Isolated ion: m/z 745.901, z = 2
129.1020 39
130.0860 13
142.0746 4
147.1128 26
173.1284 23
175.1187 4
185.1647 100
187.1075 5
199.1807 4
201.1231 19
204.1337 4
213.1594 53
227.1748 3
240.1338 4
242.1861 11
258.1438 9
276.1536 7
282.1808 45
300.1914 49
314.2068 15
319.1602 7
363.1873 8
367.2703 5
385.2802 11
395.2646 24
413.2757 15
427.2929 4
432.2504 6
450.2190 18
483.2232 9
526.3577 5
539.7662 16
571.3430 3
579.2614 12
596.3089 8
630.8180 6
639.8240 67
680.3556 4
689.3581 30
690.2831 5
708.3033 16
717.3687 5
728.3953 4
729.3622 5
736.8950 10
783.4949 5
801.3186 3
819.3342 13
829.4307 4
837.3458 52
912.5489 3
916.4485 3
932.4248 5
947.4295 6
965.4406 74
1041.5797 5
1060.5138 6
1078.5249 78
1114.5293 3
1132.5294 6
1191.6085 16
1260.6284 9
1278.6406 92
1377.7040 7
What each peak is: no assignments
Best hit: unassigned

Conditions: Conditions of this sample: organism: Metallosphaera javensis; material: whole cells; treatment: none (host monoculture). Digest: trypsin. Acquisition details: instrument Orbitrap Exploris 480, fragmentation HCD.